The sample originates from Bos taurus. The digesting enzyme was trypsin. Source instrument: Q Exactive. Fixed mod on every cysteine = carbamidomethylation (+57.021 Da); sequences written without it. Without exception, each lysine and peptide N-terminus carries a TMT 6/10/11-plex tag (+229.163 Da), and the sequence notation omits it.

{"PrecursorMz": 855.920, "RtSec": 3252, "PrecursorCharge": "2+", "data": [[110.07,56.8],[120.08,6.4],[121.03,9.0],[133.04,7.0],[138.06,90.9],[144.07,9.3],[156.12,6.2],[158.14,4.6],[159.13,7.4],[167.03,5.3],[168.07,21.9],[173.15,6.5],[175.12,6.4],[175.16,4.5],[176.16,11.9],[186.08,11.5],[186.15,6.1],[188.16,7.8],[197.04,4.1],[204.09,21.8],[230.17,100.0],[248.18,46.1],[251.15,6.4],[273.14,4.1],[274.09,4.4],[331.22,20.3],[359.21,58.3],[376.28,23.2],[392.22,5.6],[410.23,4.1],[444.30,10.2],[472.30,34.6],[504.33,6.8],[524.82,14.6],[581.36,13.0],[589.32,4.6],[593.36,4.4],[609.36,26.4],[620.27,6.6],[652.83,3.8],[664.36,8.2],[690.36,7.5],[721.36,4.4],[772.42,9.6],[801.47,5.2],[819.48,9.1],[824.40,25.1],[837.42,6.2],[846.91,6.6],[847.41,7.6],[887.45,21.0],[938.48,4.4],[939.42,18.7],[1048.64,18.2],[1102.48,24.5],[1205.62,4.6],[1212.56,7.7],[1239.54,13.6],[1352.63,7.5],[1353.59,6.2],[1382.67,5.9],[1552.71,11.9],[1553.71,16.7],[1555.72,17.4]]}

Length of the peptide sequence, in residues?
9 residues long.

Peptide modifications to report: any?
None.

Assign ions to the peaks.
* 376.28 = y1 +K
* 504.33 = y2 +Q
* 664.36 = y3 +C
* 824.40 = y4 +C
* 939.42 = y5 +D
* 1102.48 = y6 +Y
* 1239.54 = y7 +H
* 620.27 = y7++
* 1352.63 = y8 +L
* 359.21 = b1 +E
* 472.30 = b2 +L
* 609.36 = b3 +H
* 772.42 = b4 +Y
* 887.45 = b5 +D
* 331.22 = a1
* 444.30 = a2
* 581.36 = a3
* 846.91 = p-H2O++
* 847.41 = p-NH3++
* 251.15 = internal LH
* 110.07 = Imm-H
* 133.04 = Imm-C(cam)
* 230.17 = tag ion

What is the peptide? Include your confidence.
ELHYDCCQK
P(correct): 0.99

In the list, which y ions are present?
y1, y2, y3, y4, y5, y6, y7 and y8.